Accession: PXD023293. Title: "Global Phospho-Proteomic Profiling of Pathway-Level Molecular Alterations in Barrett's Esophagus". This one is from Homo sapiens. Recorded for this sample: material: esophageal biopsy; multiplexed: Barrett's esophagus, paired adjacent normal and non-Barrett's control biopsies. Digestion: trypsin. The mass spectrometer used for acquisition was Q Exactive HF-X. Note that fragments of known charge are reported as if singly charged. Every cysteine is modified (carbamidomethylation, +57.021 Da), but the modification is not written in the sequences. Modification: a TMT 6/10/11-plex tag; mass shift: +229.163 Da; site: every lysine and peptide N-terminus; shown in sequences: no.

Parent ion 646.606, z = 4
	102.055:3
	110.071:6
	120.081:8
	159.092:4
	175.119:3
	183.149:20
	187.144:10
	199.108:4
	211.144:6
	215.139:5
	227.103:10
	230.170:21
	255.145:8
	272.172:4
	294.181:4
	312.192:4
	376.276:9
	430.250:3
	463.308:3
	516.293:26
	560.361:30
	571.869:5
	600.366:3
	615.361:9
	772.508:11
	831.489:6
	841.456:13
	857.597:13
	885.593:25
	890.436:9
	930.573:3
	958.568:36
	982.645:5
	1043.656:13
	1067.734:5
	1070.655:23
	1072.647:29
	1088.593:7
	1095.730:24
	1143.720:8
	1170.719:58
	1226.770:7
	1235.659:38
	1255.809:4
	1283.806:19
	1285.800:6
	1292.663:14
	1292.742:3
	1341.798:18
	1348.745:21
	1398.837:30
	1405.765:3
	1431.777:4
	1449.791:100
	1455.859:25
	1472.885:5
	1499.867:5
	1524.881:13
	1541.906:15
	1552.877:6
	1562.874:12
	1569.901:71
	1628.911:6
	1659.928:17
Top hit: KANIPIMDTGENPEVPFPR, probability 99%
Chemical formula: C110[13C]8H189N27[15N]2O33S; Monoisotopic mass: 2582.3932 Da; Matched intensity: 23%; Backbone bonds with an ion: 13 of 18; Organism: Homo sapiens; Precursor neutral mass: 2582.395 Da
What each peak is:
102.06,imm(E)
120.08,imm(F)
175.12,y1
230.17,tag ion
255.15,y2-NH3
272.17,y2
516.29,y4
615.36,y5
772.51,b3
841.46,y7
857.60,a4
885.59,b4
982.65,b5
1067.73,a6
1095.73,b6
1226.77,b7
1341.80,b8
1499.87,b10
1628.91,b11